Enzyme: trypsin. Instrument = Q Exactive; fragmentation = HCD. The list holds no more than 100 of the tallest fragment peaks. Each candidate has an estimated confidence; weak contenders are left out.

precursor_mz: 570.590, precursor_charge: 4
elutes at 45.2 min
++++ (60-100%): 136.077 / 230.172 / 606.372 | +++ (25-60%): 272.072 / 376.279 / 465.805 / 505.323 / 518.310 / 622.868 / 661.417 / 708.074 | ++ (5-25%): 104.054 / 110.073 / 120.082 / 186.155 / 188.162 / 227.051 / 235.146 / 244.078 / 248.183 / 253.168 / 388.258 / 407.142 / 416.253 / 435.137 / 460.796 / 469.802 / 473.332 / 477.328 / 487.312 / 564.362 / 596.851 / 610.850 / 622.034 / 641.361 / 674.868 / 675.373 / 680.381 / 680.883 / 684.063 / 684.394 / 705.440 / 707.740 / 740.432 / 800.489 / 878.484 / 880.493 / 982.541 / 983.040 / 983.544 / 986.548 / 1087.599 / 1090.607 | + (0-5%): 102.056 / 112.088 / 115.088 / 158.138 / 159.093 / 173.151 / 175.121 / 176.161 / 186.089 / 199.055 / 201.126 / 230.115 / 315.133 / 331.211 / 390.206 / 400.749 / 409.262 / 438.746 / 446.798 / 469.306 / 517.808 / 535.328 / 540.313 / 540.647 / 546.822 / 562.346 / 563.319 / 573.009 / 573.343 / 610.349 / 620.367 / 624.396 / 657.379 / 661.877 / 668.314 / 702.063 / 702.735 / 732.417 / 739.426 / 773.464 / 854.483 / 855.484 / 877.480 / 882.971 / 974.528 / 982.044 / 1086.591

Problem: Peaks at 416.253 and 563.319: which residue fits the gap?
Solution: The residue mass of phenylalanine (F) is 147.068, which matches the gap of 147.066.

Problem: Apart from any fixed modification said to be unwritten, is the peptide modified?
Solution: Yes, it has a TMT 6/10/11-plex tag on the N-terminus, a TMT 6/10/11-plex tag on K3, deamidation on N4 and a TMT 6/10/11-plex tag on K13.

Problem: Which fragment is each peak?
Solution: E immonium (102.056), R-NH3 immonium (112.088), F immonium (120.082), W immonium (159.093), whole tag (230.172), internal GQE (315.133), y4^2 (331.211), y1 (376.279), a1 (388.258), y5-NH3^2 (400.749), y5^2 (409.262), b1 (416.253), b3^2 (460.796), y6^2 (465.805), y2 (477.328), b4^2 (518.310), a2 (535.328), b9^3 (540.313), b9^3 iso1 (540.647), b5^2 (546.822), b2 (563.319), y3 (564.362), y11^3 (573.009), y11^3 iso1 (573.343), b6^2 (610.850), internal FK(+229.16)N(+0.98) (620.367), y12^3 (622.034), y9^2 (622.868), y4 (661.417), b7^2 (675.373), y10^2 (680.381), y10^2 iso1 (680.883), y5-NH3 (800.489)

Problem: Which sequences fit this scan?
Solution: (+229.16)-WFK(+229.16)N(+0.98)GQEIRPSTK(+229.16)
Estimated probability: 99%
Other candidates: none found